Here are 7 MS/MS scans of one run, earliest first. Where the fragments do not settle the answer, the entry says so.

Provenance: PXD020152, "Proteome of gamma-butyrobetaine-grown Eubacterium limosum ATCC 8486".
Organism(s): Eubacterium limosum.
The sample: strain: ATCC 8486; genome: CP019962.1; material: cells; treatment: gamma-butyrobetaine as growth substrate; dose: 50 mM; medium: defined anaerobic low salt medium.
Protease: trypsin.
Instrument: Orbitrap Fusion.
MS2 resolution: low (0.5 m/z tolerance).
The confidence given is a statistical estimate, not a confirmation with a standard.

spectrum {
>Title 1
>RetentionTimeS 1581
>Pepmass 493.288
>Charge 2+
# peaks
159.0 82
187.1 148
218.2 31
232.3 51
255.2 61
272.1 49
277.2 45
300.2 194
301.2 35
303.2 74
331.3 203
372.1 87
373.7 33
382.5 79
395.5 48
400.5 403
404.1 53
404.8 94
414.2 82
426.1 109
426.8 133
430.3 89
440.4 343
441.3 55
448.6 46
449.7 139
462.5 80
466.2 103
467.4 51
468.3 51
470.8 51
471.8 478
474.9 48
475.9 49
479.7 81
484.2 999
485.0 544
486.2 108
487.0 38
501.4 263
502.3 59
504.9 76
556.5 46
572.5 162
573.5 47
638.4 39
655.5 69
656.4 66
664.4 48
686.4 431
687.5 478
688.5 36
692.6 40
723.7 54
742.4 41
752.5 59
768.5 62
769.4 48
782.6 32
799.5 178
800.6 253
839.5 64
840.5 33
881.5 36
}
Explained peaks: y_2 = 218.2 | y_3 = 331.3 | y_4 = 430.3 | y_5 = 501.4 | y_6 = 572.5 | y_7 = 686.4 | y_8 = 799.5 | y_8++ = 400.5 | b_2 = 187.1 | b_3 = 300.2 | b_4 = 414.2 | b_7 = 655.5 | b_8 = 768.5 | b_9 = 839.5 | y_8-NH3 = 782.6 | b_5-NH3 = 468.3 | b_7-NH3 = 638.4 | a_2 = 159.0 | a_3 = 272.1 | precursor-H2O++ = 484.2 | y_5 isotope = 502.3 | y_6 isotope = 573.5 | b_9 isotope = 840.5
Matches:
1. N(+0.98)ALNAAVLAK, near certain

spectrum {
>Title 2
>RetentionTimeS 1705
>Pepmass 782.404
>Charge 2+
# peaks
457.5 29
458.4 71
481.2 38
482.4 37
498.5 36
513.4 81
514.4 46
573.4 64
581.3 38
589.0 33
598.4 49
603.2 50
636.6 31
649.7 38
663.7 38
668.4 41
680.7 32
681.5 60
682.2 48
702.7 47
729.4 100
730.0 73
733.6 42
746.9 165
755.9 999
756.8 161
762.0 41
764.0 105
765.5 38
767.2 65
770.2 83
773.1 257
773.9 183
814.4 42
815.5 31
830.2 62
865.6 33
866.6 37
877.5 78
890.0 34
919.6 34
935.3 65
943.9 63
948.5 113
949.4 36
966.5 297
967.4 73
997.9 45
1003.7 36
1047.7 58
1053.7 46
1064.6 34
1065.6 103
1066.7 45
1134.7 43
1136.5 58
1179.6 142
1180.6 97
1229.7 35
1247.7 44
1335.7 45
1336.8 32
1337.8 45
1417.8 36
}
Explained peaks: y_8 = 865.6 | y_9 = 966.5 | y_10 = 1065.6 | y_11 = 1179.6 | y_13 = 1335.7 | b_6 = 598.4 | b_8 = 814.4 | b_12 = 1247.7 | b_14 = 1417.8 | y_5-NH3 = 458.4 | y_9-H2O = 948.5 | y_10-H2O = 1047.7 | b_5-H2O = 481.2 | b_6-NH3 = 581.3 | b_7-H2O = 681.5 | b_12-H2O = 1229.7 | precursor-H2O++ = 773.1 | y_9-H2O isotope = 949.4 | y_9 isotope = 967.4 | y_10 isotope = 1066.7 | y_11 isotope = 1180.6 | y_13 isotope = 1336.8
Matches:
1. VQ(+0.98)GVNVTDFQSAAVK, very likely

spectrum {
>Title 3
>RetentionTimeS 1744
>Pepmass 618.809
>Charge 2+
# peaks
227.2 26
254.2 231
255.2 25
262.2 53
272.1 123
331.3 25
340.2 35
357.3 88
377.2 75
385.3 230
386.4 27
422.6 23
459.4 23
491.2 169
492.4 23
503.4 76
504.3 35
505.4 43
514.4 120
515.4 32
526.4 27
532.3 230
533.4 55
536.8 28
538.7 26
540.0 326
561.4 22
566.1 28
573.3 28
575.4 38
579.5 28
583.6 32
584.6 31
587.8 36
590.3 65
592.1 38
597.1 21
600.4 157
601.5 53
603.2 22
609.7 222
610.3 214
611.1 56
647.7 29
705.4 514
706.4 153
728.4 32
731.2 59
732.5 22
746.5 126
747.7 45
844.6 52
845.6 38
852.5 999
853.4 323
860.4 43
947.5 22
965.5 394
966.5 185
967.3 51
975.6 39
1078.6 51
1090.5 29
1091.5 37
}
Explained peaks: y_2 = 262.2 | y_3 = 377.2 | y_4 = 491.2 | y_6 = 705.4 | y_7 = 852.5 | y_8 = 965.5 | y_9 = 1078.6 | y_9++ = 540.0 | b_3 = 272.1 | b_4 = 385.3 | b_5 = 532.3 | b_7 = 746.5 | b_8 = 860.4 | b_9 = 975.6 | b_10 = 1090.5 | y_5-NH3 = 573.3 | b_3-H2O = 254.2 | b_5-H2O = 514.4 | b_7-H2O = 728.4 | a_4 = 357.3 | precursor-H2O++ = 609.7 | b_4 isotope = 386.4 | y_4 isotope = 492.4 | b_5-H2O isotope = 515.4 | b_5 isotope = 533.4 | y_6 isotope = 706.4 | b_7 isotope = 747.7 | y_7 isotope = 853.4 | y_8 isotope = 966.5
Matches:
1. GTILFDVNN(+0.98)DK, near certain

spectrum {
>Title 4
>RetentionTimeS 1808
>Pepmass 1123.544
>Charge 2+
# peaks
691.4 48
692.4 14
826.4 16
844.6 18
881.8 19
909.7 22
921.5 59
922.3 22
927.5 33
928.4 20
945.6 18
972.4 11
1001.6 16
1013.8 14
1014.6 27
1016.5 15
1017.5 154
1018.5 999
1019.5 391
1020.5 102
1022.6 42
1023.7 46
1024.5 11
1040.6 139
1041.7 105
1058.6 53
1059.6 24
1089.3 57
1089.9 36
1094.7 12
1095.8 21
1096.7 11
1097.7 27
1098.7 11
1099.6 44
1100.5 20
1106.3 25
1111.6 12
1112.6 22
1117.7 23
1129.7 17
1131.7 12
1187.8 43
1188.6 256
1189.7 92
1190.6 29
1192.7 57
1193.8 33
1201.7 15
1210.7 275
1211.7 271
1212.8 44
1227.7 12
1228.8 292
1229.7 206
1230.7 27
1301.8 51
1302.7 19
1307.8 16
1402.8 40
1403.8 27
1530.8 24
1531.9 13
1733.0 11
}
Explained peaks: y_6 = 691.4 | y_8 = 921.5 | y_9 = 1018.5 | y_10 = 1117.7 | y_11 = 1188.6 | y_12 = 1301.8 | y_13 = 1402.8 | y_15 = 1530.8 | y_20++ = 1023.7 | b_10 = 945.6 | b_11 = 1058.6 | b_12 = 1129.7 | b_13 = 1228.8 | y_10-H2O = 1099.6 | y_20-H2O++ = 1014.6 | b_10-H2O = 927.5 | b_11-H2O = 1040.6 | b_12-NH3 = 1112.6 | b_13-H2O = 1210.7 | b_14-H2O = 1307.8 | y_6 isotope = 692.4 | b_10-H2O isotope = 928.4 | y_9 isotope = 1019.5 | b_11-H2O isotope = 1041.7 | b_11 isotope = 1059.6 | y_11 isotope = 1189.7 | b_13 isotope = 1229.7 | y_12 isotope = 1302.7 | y_13 isotope = 1403.8 | y_15 isotope = 1531.9
Matches:
1. SLAELSDGATIAVPN(+0.98)DTTNEAR, toss-up
2. SLAELSDGATIAVPNDTTN(+0.98)EAR, long shot
Localization is not certain.

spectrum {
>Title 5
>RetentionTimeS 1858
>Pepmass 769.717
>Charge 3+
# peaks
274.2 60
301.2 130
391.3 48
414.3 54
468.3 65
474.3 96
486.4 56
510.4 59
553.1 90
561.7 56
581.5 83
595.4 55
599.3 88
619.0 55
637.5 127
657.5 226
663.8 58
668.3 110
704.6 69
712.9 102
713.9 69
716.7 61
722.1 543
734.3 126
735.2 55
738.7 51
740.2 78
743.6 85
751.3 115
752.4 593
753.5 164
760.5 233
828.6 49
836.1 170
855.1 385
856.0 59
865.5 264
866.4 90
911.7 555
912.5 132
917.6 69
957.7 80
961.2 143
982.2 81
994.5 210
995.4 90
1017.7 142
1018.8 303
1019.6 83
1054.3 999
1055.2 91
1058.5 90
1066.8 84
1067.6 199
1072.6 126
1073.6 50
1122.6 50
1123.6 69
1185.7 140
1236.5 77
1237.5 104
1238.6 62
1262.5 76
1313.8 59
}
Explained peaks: y_2 = 274.2 | y_4 = 474.3 | y_5 = 637.5 | y_6 = 752.4 | y_7 = 865.5 | y_8 = 994.5 | y_9 = 1122.6 | y_12++ = 740.2 | y_14++ = 855.1 | y_15++ = 911.7 | y_16++ = 961.2 | y_17++ = 1018.8 | y_18++ = 1054.3 | b_5 = 486.4 | b_6 = 599.3 | b_9 = 957.7 | b_10 = 1072.6 | b_11 = 1185.7 | b_12 = 1313.8 | b_12++ = 657.5 | b_13++ = 722.1 | b_15++ = 836.1 | b_16++ = 917.6 | b_17++ = 982.2 | b_18++ = 1017.7 | y_6-H2O = 734.3 | b_5-H2O = 468.3 | b_6-H2O = 581.5 | b_13-H2O++ = 712.9 | y_6-H2O isotope = 735.2 | y_6 isotope = 753.5 | y_7 isotope = 866.4 | y_8 isotope = 995.4 | b_10 isotope = 1073.6
Matches:
1. TVADVLN(+0.98)DKDIQEIDYEAVR, very likely

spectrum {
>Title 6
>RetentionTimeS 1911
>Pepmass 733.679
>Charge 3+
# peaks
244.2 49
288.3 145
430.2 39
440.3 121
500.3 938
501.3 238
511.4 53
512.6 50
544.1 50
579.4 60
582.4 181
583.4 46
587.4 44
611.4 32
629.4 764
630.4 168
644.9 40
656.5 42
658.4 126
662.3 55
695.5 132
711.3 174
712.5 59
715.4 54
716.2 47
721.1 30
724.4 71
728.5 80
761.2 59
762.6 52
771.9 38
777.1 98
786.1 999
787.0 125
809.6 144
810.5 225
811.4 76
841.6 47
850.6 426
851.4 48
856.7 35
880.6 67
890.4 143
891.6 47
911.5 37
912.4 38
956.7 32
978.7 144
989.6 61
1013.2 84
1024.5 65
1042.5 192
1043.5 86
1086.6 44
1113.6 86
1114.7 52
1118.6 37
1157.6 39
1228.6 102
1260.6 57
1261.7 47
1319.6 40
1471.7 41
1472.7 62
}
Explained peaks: y_2 = 288.3 | y_4 = 500.3 | y_5 = 629.4 | y_6 = 728.5 | y_7 = 856.7 | y_9 = 1086.6 | y_10 = 1157.6 | y_10++ = 579.4 | y_11++ = 644.9 | y_12++ = 695.5 | y_14++ = 809.6 | y_16++ = 880.6 | y_18++ = 978.7 | b_3 = 244.2 | b_5 = 440.3 | b_6 = 511.4 | b_7 = 582.4 | b_8 = 711.3 | b_9 = 810.5 | b_10 = 911.5 | b_12 = 1113.6 | b_13 = 1228.6 | b_15 = 1471.7 | b_16++ = 786.1 | b_17++ = 850.6 | b_19++ = 956.7 | b_20++ = 1013.2 | y_5-H2O = 611.4 | b_11-H2O = 1024.5 | b_16-H2O++ = 777.1 | b_17-H2O++ = 841.6 | b_11 or y_20++ = 1042.5 | y_4 isotope = 501.3 | b_7 isotope = 583.4 | y_5 isotope = 630.4 | b_8 isotope = 712.5 | b_9 isotope = 811.4 | b_12 isotope = 1114.7
Matches:
1. N(+0.98)GAPVAAEVTMADDQVEPDLR, near certain

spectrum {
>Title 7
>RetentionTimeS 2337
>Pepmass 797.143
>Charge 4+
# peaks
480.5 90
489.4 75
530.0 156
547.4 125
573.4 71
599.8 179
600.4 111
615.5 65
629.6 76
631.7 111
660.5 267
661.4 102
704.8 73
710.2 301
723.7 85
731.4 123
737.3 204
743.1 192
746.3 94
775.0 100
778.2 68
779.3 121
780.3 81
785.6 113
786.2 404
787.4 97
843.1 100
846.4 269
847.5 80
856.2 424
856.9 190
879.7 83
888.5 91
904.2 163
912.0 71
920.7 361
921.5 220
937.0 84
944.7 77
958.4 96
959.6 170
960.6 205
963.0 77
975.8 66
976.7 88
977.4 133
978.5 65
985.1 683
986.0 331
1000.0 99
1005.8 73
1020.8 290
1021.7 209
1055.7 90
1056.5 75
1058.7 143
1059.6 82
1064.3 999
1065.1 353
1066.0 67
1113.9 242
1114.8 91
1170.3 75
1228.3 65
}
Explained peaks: y_8 = 977.4 | y_8++ = 489.4 | y_14++ = 856.2 | y_15++ = 920.7 | y_16++ = 985.1 | y_17++ = 1020.8 | y_18++ = 1064.3 | y_19++ = 1113.9 | y_25+++ = 958.4 | y_27+++ = 1005.8 | b_6 = 547.4 | b_7 = 660.5 | b_8 = 731.4 | b_10 = 959.6 | y_8-NH3 = 960.6 | b_16-H2O++ = 785.6 | y_7 or b_9 = 846.4 | b_11 or y_9-H2O = 1058.7 | b_7 isotope = 661.4 | y_8 isotope = 978.5
Matches:
1. VAAAYAIADLVSAEELNEDYVMPSPFDKR at M+1, very likely